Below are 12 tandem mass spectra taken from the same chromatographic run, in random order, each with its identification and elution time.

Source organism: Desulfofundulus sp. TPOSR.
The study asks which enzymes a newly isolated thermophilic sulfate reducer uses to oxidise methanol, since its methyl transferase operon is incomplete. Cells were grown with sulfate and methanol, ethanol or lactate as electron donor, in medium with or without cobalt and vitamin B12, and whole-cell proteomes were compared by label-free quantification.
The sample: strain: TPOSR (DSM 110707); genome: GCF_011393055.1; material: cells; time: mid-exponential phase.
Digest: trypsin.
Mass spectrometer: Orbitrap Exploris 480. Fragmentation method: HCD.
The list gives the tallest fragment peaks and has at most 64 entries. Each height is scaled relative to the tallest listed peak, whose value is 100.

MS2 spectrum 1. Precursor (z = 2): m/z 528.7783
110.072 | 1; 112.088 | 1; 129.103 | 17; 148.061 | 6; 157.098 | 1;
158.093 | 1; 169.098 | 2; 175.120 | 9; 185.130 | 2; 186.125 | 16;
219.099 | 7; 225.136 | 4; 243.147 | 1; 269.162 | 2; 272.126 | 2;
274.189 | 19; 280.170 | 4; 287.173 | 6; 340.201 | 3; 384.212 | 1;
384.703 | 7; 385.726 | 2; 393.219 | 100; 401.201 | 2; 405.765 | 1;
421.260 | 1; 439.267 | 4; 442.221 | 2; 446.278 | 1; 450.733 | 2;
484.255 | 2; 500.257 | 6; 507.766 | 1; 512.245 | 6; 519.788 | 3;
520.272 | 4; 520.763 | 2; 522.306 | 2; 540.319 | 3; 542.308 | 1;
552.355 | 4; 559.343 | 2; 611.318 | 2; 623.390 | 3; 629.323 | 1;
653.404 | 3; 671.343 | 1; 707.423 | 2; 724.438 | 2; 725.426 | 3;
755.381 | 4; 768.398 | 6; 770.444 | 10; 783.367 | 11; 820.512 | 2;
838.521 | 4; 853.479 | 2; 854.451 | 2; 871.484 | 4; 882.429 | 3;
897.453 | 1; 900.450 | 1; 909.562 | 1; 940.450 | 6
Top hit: VGDPEREVR
Match confidence: 0.95
Assigned peaks:
m/z 393.219: y(6)(2+)
m/z 274.189: y(2)
m/z 129.103: a(2)
m/z 783.367: b(7)
m/z 175.120: y(1)
m/z 384.703: y(6)-NH3(2+)
m/z 768.398: y(6)-NH3
m/z 940.450: y(8)-NH3
m/z 512.245: int PERE
m/z 280.170: y(4)(2+)
m/z 882.429: b(8)
m/z 442.221: y(7)-NH3(2+)
m/z 272.126: b(3)
m/z 450.733: y(7)(2+)
m/z 611.318: int PEREV
m/z 157.098: b(2)
m/z 112.088: immonium R-NH3
m/z 384.212: y(6)-H2O(2+)
m/z 900.450: y(7)
m/z 542.308: y(4)-NH3
m/z 158.093: y(1)-NH3
RT (min): 8.0

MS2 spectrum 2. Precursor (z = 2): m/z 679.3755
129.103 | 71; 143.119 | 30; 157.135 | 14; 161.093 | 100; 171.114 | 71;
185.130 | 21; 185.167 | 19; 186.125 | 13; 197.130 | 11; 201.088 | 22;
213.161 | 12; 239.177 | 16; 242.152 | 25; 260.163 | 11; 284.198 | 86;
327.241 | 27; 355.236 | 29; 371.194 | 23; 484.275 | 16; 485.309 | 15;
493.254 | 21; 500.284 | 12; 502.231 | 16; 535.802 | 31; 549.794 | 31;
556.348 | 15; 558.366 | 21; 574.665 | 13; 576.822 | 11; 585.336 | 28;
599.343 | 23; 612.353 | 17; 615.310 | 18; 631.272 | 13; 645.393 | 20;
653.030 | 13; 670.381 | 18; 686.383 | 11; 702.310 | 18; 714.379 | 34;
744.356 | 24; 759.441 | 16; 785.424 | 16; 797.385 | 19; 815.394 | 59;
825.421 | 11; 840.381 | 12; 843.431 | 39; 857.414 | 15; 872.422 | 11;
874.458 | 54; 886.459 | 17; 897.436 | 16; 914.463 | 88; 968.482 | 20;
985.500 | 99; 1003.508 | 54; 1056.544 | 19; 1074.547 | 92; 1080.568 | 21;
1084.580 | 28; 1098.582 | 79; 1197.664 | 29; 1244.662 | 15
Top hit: LGIAEDNSGKLVAA
Match confidence: 0.99
Assigned peaks:
m/z 161.093: y(2)
m/z 985.500: b(10)
m/z 1074.547: y(11)
m/z 284.198: b(3)
m/z 1098.582: b(11)
m/z 171.114: b(2)
m/z 1003.508: y(10)
m/z 874.458: y(9)
m/z 549.794: b(11)(2+)
m/z 143.119: a(2)
m/z 355.236: b(4)
m/z 1197.664: b(12)
m/z 327.241: a(4)
m/z 242.152: y(3)-H2O
m/z 371.194: int GIAE
m/z 201.088: int AE
m/z 558.366: y(6)
m/z 185.130: int IA
m/z 1080.568: b(11)-H2O
m/z 493.254: b(10)(2+)
m/z 645.393: y(7)
m/z 968.482: b(10)-NH3
m/z 185.167: int LV-CO
m/z 1056.544: y(11)-H2O
m/z 759.441: y(8)
m/z 484.275: b(5)
m/z 857.414: b(9)
m/z 1244.662: y(13)
m/z 157.135: int IA-CO
m/z 186.125: int GK
m/z 840.381: b(9)-NH3
m/z 213.161: int LV
m/z 260.163: y(3)
RT (min): 23.8

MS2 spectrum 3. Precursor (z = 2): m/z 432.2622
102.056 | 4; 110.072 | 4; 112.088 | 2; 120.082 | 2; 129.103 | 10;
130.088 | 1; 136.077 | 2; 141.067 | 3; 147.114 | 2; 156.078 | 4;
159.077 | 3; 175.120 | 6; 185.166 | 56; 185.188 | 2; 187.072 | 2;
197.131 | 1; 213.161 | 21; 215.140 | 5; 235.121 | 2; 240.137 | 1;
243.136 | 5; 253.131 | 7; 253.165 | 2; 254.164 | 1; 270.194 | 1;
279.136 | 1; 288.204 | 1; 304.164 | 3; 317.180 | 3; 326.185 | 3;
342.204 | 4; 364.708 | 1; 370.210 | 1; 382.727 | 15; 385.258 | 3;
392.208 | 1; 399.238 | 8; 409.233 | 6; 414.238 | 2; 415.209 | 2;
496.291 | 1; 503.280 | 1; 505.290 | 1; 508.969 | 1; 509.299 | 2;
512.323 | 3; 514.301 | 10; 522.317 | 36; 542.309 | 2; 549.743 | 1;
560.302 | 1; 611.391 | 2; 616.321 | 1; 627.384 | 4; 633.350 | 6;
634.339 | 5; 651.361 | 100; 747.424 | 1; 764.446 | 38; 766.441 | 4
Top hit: VLEIRPH
Match confidence: 0.99
Assigned peaks:
m/z 651.361: y(5)
m/z 185.166: a(2)
m/z 764.446: y(6)
m/z 522.317: y(4)
m/z 213.161: b(2)
m/z 382.727: y(6)(2+)
m/z 399.238: int EIR
m/z 253.131: y(2)
m/z 409.233: y(3)
m/z 633.350: y(5)-H2O
m/z 215.140: int LE-CO
m/z 243.136: int LE
m/z 634.339: y(5)-NH3
m/z 110.072: immonium H
m/z 102.056: immonium E
m/z 342.204: b(3)
m/z 156.078: y(1)
m/z 317.180: y(5)-H2O(2+)
m/z 512.323: int LEIR
m/z 326.185: y(5)(2+)
m/z 611.391: b(5)
m/z 235.121: y(2)-H2O
m/z 112.088: immonium R-NH3
m/z 392.208: y(3)-NH3
m/z 254.164: int RP
m/z 270.194: int IR
m/z 747.424: y(6)-NH3
m/z 496.291: int EIRP
m/z 505.290: y(4)-NH3
RT (min): 12.5

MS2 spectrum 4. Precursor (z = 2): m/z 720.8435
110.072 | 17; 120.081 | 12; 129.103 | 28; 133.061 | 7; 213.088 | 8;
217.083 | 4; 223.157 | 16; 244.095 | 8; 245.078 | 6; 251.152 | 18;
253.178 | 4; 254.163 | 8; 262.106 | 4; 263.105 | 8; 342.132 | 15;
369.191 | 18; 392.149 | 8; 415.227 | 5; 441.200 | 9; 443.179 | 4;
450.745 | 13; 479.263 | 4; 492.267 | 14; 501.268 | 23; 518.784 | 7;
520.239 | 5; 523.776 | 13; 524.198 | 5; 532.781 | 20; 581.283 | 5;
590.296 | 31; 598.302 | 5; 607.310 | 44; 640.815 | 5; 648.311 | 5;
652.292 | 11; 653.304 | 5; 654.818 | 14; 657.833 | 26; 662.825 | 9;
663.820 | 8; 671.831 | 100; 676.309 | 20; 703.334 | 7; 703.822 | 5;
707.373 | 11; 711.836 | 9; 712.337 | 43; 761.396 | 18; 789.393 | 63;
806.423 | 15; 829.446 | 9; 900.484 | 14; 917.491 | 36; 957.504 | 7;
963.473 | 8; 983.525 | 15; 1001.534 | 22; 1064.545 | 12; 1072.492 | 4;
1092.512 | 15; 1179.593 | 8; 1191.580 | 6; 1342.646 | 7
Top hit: RPDGSYIKFDEN
Match confidence: 0.99
Assigned peaks:
m/z 789.393: b(7)
m/z 712.337: precursor-NH3(2+)
m/z 917.491: b(8)
m/z 590.296: b(10)(2+)
m/z 676.309: b(6)
m/z 532.781: b(9)(2+)
m/z 761.396: a(7)
m/z 369.191: b(3)
m/z 654.818: b(11)(2+)
m/z 523.776: b(9)-H2O(2+)
m/z 120.081: immonium F
m/z 1064.545: b(9)
m/z 652.292: y(5)
m/z 711.836: precursor-H2O(2+)
m/z 244.095: y(2)-H2O
m/z 392.149: int FDE
m/z 254.163: b(2)
m/z 1179.593: b(10)
m/z 133.061: y(1)
m/z 245.078: y(2)-NH3
m/z 520.239: int KFDE
m/z 524.198: y(4)
m/z 648.311: a(6)
m/z 581.283: b(10)-H2O(2+)
m/z 262.106: y(2)
m/z 1072.492: y(9)
RT (min): 19.4

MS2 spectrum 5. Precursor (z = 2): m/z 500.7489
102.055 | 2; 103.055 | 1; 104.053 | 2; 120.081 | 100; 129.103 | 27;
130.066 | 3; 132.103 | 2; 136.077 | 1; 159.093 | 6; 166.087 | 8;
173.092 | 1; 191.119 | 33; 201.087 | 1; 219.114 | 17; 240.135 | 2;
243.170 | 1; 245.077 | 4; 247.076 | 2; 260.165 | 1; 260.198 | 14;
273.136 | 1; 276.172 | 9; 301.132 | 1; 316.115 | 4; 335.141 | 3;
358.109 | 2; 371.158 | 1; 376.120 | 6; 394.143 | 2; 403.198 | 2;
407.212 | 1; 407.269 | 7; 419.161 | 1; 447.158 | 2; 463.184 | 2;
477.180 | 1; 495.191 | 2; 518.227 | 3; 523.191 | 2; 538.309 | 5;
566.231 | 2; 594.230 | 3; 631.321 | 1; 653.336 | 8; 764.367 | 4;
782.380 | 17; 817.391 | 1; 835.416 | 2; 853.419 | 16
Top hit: FAEDMFKL
Match confidence: 0.99
Assigned peaks:
m/z 120.081: immonium F
m/z 191.119: a(2)
m/z 782.380: y(6)
m/z 219.114: b(2)
m/z 853.419: y(7)
m/z 260.198: y(2)
m/z 276.172: int FK
m/z 653.336: y(5)
m/z 407.269: y(3)
m/z 376.120: int EDM
m/z 538.309: y(4)
m/z 764.367: y(6)-H2O
m/z 245.077: int ED
m/z 316.115: int AED
m/z 594.230: b(5)
m/z 358.109: int EDM-H2O
m/z 447.158: int AEDM
m/z 566.231: a(5)
m/z 523.191: int EDMF
m/z 132.103: y(1)
m/z 247.076: int DM
m/z 102.055: immonium E
m/z 394.143: int DMF
m/z 104.053: immonium M
m/z 463.184: b(4)
m/z 201.087: int AE
m/z 173.092: int AE-CO
m/z 407.212: int MFK
m/z 243.170: y(2)-NH3
RT (min): 36.1

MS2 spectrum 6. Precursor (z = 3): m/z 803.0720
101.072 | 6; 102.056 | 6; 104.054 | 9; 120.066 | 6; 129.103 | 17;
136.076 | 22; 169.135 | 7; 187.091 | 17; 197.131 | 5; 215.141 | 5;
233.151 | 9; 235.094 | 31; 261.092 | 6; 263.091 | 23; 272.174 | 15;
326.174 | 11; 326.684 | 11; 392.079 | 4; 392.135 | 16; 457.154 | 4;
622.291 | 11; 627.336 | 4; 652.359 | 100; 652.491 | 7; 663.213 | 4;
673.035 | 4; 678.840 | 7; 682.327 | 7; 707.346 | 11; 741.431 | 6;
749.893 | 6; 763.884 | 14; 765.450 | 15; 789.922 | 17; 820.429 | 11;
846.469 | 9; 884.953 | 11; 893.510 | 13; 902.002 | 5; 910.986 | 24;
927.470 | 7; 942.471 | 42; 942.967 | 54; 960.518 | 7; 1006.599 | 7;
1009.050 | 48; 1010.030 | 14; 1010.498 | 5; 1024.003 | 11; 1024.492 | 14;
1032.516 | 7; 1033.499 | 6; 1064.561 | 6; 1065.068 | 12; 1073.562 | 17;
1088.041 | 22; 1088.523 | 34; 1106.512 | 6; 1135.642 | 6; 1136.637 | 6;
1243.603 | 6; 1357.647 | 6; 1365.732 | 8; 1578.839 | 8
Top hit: SVNLERDYEHIGLIEDYQIT
Match confidence: 0.99
Assigned peaks:
m/z 942.967: b(16)(2+)+i
m/z 942.471: b(16)(2+)
m/z 1088.523: b(9)-H2O
m/z 136.076: immonium Y
m/z 1088.041: b(18)(2+)
m/z 763.884: b(13)(2+)
m/z 707.346: b(12)(2+)
m/z 622.291: b(10)(2+)
m/z 1024.003: b(17)(2+)
m/z 884.953: b(15)(2+)
m/z 820.429: b(14)(2+)
m/z 233.151: y(2)
m/z 678.840: b(11)(2+)
m/z 101.072: immonium Q
m/z 1243.603: b(10)
m/z 120.066: y(1)
m/z 102.056: y(1)-H2O
m/z 1106.512: b(9)
m/z 215.141: y(2)-H2O
RT (min): 35.6

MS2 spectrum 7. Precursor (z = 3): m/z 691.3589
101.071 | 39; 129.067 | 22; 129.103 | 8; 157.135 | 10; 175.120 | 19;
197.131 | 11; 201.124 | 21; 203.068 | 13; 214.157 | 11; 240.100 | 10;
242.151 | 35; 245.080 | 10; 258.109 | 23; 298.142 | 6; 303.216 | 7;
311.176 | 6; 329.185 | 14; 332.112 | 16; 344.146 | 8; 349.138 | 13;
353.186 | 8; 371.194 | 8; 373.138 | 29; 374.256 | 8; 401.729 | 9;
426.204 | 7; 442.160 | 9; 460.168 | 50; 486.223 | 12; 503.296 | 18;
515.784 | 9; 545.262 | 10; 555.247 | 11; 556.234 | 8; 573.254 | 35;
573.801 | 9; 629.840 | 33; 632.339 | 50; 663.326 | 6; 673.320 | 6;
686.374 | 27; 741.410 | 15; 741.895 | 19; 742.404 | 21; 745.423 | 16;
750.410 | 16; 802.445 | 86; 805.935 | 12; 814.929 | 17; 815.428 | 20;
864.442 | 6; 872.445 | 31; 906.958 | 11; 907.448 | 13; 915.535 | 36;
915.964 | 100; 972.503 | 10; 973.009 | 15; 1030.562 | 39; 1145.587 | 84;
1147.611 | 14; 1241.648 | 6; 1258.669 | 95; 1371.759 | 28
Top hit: GAISDEQILDDLGIEEAKR
Match confidence: 0.99
Assigned peaks:
m/z 915.964: y(16)(2+)
m/z 1258.669: y(11)
m/z 802.445: y(7)
m/z 1145.587: y(10)
m/z 460.168: int SDEQ
m/z 632.339: y(5)
m/z 1030.562: y(9)
m/z 101.071: a(2)
m/z 915.535: y(8)
m/z 573.254: b(6)
m/z 242.151: b(3)
m/z 629.840: y(11)(2+)
m/z 872.445: y(15)(2+)
m/z 373.138: int DEQ
m/z 1371.759: y(12)
m/z 686.374: y(12)(2+)
m/z 258.109: int EQ
m/z 129.067: b(2)
m/z 201.124: int IS
m/z 815.428: y(14)(2+)+i
m/z 741.895: y(13)-NH3(2+)
m/z 175.120: y(1)
m/z 503.296: y(4)
m/z 814.929: y(14)(2+)
m/z 745.423: y(6)
m/z 332.112: int SDE
m/z 750.410: y(13)(2+)
m/z 973.009: y(17)(2+)+i
m/z 741.410: y(13)-H2O(2+)
m/z 329.185: b(4)
m/z 203.068: int SD
m/z 907.448: y(16)-NH3(2+)
m/z 805.935: y(14)-H2O(2+)
m/z 486.223: int DEQI
m/z 906.958: y(16)-H2O(2+)
m/z 555.247: b(6)-H2O
m/z 214.157: a(3)
m/z 545.262: a(6)
m/z 240.100: int EQ-H2O
m/z 972.503: y(17)(2+)
m/z 245.080: int DE
m/z 515.784: y(9)(2+)
m/z 401.729: y(7)(2+)
m/z 371.194: int EQI
m/z 344.146: int LDD
m/z 374.256: y(3)
m/z 353.186: int EQI-H2O
m/z 303.216: y(2)
m/z 426.204: b(5)-H2O
m/z 311.176: b(4)-H2O
m/z 1241.648: y(11)-NH3
RT (min): 36.8

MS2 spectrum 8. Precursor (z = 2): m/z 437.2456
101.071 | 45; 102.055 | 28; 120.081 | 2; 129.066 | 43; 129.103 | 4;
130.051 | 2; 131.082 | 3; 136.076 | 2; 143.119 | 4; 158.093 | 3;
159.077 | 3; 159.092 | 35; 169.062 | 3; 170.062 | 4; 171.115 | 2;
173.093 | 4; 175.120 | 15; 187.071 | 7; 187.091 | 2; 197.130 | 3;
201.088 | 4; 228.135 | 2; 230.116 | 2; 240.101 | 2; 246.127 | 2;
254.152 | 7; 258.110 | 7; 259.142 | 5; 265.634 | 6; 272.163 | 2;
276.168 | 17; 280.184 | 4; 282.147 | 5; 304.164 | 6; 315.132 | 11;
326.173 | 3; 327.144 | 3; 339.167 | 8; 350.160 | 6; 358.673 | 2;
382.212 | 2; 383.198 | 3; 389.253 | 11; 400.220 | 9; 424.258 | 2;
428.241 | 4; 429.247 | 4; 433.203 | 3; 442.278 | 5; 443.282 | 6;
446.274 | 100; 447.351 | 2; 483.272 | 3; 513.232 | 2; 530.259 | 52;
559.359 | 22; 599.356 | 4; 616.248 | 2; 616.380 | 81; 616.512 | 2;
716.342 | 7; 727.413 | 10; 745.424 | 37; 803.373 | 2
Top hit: GAEGIGLTR
Match confidence: 0.99
Assigned peaks:
m/z 446.274: y(4)
m/z 616.380: y(6)
m/z 101.071: a(2)
m/z 129.066: b(2)
m/z 745.424: y(7)
m/z 102.055: immonium E
m/z 559.359: y(5)
m/z 276.168: y(2)
m/z 175.120: y(1)
m/z 389.253: y(3)
m/z 315.132: b(4)
m/z 727.413: y(7)-H2O
m/z 400.220: y(8)-NH3(2+)
m/z 254.152: int GLT-H2O
m/z 258.110: b(3)
m/z 187.071: int EG
m/z 259.142: y(2)-NH3
m/z 143.119: int GI-CO
m/z 429.247: y(4)-NH3
m/z 280.184: y(5)(2+)
m/z 173.093: int AE-CO
m/z 201.088: int AE
m/z 428.241: precursor-H2O(2+)
m/z 599.356: y(6)-NH3
m/z 159.077: int EG-CO
m/z 169.062: int EG-H2O
m/z 158.093: y(1)-NH3
m/z 272.163: int GLT
m/z 171.115: int GI
m/z 228.135: int GIG
m/z 230.116: a(3)
m/z 240.101: b(3)-H2O
RT (min): 14.8

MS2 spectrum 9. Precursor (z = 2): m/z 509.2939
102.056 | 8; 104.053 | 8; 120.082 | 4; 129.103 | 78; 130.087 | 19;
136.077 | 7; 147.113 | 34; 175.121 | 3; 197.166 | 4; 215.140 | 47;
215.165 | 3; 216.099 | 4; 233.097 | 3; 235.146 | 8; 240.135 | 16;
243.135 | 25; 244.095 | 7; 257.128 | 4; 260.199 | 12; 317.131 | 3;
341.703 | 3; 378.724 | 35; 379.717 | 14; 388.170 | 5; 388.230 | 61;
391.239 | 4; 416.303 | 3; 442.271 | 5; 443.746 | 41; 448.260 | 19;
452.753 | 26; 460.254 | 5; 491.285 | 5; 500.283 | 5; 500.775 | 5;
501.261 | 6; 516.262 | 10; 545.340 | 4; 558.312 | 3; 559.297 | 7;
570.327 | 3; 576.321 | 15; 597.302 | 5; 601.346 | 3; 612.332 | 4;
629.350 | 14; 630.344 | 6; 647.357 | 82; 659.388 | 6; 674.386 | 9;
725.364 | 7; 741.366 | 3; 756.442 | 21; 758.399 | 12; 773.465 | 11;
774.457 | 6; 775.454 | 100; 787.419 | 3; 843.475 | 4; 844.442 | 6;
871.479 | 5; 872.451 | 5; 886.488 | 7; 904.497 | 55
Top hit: IEKAQGMLK
Match confidence: 0.99
Assigned peaks:
m/z 775.454: y(7)
m/z 647.357: y(6)
m/z 129.103: y(1)-H2O
m/z 388.230: y(7)(2+)
m/z 904.497: y(8)
m/z 215.140: a(2)
m/z 443.746: y(8)-H2O(2+)
m/z 147.113: y(1)
m/z 452.753: y(8)(2+)
m/z 243.135: b(2)
m/z 130.087: y(1)-NH3
m/z 448.260: y(4)
m/z 576.321: y(5)
m/z 379.717: y(7)-NH3(2+)
m/z 260.199: y(2)
m/z 104.053: immonium M
m/z 102.056: immonium E
m/z 559.297: y(5)-NH3
m/z 886.488: y(8)-H2O
m/z 442.271: b(4)
m/z 871.479: b(8)
m/z 388.170: int AQGM
m/z 257.128: int AQG
m/z 391.239: y(3)
m/z 843.475: a(8)
m/z 741.366: b(7)-NH3
m/z 317.131: int QGM
m/z 570.327: b(5)
RT (min): 9.8

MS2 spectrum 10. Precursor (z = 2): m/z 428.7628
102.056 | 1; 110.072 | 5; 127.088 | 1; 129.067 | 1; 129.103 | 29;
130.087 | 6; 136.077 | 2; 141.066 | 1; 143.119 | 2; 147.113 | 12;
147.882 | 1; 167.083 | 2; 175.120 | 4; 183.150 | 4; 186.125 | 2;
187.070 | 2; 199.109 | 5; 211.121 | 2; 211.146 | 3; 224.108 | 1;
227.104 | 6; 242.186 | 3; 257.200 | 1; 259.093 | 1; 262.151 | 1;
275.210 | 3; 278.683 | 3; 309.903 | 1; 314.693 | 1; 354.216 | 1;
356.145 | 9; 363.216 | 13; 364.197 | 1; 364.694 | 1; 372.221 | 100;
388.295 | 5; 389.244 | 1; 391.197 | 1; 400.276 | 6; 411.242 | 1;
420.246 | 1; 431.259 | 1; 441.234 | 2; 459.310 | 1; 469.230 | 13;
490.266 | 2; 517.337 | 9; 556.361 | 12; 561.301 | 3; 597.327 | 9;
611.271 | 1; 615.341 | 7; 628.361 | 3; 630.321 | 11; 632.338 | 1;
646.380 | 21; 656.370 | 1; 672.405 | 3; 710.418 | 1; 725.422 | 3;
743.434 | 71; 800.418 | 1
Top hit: IPEELKK
Match confidence: 0.99
Assigned peaks:
m/z 372.221: y(6)(2+)
m/z 743.434: y(6)
m/z 129.103: y(1)-H2O
m/z 646.380: y(5)
m/z 363.216: y(6)-H2O(2+)
m/z 469.230: b(4)
m/z 147.113: y(1)
m/z 356.145: int PEE
m/z 517.337: y(4)
m/z 597.327: int PEELK
m/z 130.087: y(1)-NH3
m/z 227.104: int PE
m/z 388.295: y(3)
m/z 199.109: int PE-CO
m/z 183.150: a(2)
m/z 725.422: y(6)-H2O
m/z 211.146: b(2)
m/z 275.210: y(2)
m/z 242.186: int LK
m/z 441.234: a(4)
m/z 710.418: b(6)
m/z 257.200: y(2)-H2O
m/z 259.093: int EE
m/z 420.246: precursor-NH3(2+)
m/z 102.056: immonium E
RT (min): 9.3

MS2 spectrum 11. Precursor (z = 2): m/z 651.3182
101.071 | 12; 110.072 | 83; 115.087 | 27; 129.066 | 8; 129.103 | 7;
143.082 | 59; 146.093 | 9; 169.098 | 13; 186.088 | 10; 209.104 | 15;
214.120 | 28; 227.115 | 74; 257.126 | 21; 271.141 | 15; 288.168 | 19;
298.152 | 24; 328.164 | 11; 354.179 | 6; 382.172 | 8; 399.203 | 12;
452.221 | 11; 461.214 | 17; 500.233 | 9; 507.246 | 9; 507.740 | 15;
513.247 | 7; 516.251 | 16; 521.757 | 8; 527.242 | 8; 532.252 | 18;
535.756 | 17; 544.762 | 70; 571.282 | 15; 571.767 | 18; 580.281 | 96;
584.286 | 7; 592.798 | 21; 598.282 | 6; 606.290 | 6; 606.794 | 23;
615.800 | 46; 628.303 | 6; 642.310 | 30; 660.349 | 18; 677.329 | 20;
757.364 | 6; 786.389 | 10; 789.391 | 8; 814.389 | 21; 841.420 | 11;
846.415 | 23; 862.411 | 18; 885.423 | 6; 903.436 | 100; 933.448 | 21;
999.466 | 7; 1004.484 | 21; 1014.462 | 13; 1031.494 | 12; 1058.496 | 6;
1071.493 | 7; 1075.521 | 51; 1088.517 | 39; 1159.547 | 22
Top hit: AAAGQGGEKAYAHA
Match confidence: 0.99
Assigned peaks:
m/z 903.436: y(9)
m/z 580.281: y(12)(2+)
m/z 110.072: immonium H
m/z 227.115: y(2)
m/z 544.762: y(11)(2+)
m/z 143.082: b(2)
m/z 1075.521: b(12)
m/z 615.800: y(13)(2+)
m/z 1088.517: y(11)
m/z 642.310: precursor-H2O(2+)
m/z 214.120: b(3)
m/z 115.087: a(2)
m/z 298.152: y(3)
m/z 606.794: b(13)(2+)
m/z 846.415: y(8)
m/z 1159.547: y(12)
m/z 1004.484: b(11)
m/z 257.126: int AGQ
m/z 660.349: y(6)
m/z 571.767: y(12)-NH3(2+)
m/z 532.252: y(5)
m/z 461.214: y(4)
m/z 535.756: y(11)-H2O(2+)
m/z 516.251: y(10)(2+)
m/z 271.141: b(4)
m/z 507.740: y(10)-NH3(2+)
m/z 209.104: y(2)-H2O
m/z 1014.462: y(10)-NH3
m/z 1031.494: y(10)
m/z 399.203: b(5)
m/z 101.071: immonium Q
m/z 452.221: y(9)(2+)
m/z 328.164: int AAGQ
m/z 841.420: b(10)
m/z 186.088: int GQ
m/z 507.246: y(10)-H2O(2+)
m/z 382.172: b(5)-NH3
m/z 129.066: int AG
m/z 789.391: y(7)
m/z 513.247: b(7)
m/z 1071.493: y(11)-NH3
m/z 1058.496: b(12)-NH3
m/z 598.282: b(13)-NH3(2+)
m/z 885.423: y(9)-H2O
RT (min): 7.3

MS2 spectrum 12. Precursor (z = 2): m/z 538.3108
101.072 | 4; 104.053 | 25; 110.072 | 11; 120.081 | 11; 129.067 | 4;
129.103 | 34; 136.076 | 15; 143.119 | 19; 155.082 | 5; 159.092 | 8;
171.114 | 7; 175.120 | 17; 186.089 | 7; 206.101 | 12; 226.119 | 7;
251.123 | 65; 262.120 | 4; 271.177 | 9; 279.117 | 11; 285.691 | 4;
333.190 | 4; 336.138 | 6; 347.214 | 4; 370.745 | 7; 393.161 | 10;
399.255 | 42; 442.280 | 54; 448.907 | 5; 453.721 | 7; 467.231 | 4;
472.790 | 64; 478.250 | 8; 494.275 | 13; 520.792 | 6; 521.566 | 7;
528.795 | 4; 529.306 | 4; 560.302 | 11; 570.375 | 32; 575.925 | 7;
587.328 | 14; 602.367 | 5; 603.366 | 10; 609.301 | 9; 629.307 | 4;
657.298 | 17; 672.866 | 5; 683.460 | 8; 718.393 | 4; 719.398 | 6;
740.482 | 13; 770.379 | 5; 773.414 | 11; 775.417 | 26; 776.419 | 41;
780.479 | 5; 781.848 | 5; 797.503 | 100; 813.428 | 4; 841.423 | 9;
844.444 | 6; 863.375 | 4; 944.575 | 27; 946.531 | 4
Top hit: MFGGIKPGLR
Match confidence: 0.99
Assigned peaks:
m/z 797.503: y(8)
m/z 251.123: a(2)
m/z 472.790: y(9)(2+)
m/z 442.280: y(4)
m/z 399.255: y(8)(2+)
m/z 570.375: y(5)
m/z 944.575: y(9)
m/z 104.053: immonium M
m/z 143.119: int GI-CO
m/z 175.120: y(1)
m/z 740.482: y(7)
m/z 279.117: b(2)
m/z 120.081: immonium F
m/z 393.161: b(4)
m/z 271.177: y(2)-NH3
m/z 683.460: y(6)
m/z 370.745: y(7)(2+)
m/z 171.114: int GI
m/z 336.138: b(3)
m/z 155.082: int PG
m/z 780.479: y(8)-NH3
m/z 262.120: int FGG
m/z 529.306: precursor-H2O(2+)
m/z 285.691: y(5)(2+)
RT (min): 20.4